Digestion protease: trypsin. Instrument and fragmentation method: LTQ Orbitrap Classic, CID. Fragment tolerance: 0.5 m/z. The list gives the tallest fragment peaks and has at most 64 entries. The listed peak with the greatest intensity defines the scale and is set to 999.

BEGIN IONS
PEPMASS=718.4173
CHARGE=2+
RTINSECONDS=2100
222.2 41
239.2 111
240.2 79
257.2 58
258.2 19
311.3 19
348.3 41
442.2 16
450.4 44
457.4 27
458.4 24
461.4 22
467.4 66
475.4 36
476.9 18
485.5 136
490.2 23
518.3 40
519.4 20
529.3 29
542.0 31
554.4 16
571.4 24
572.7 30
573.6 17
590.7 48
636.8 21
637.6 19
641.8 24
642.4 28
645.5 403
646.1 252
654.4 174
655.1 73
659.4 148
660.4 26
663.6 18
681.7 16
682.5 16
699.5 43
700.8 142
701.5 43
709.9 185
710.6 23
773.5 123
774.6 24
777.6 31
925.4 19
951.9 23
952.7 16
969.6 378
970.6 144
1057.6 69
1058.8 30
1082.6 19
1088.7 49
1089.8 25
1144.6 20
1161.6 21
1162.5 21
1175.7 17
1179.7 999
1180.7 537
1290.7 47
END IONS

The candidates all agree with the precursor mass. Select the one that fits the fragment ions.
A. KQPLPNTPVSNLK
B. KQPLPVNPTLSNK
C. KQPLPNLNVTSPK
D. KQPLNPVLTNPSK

B, that is, KQPLPVNPTLSNK.

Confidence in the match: 0.99
Ion assignments: [(348.3, "y3 +SNK"), (461.4, "y4 +L"), (659.4, "y6 +PT"), (773.5, "y7 +N"), (969.6, "y9 +PV"), (485.5, "y9²⁺"), (542.0, "y10²⁺ +L"), (1179.7, "y11 +P"), (654.4, "y12²⁺ +Q"), (257.2, "b2 +KQ"), (467.4, "b4 +PL"), (777.6, "b7 +PVN"), (1088.7, "b10 +PTL"), (1175.7, "b11 +S"), (642.4, "y6-NH3"), (1290.7, "y12-NH3"), (239.2, "b2-H2O"), (450.4, "b4-NH3"), (645.5, "b6-H2O or b12²⁺"), (660.4, "y6+i"), (774.6, "y7+i"), (970.6, "y9+i"), (1089.8, "b10+i"), (1180.7, "y11+i")]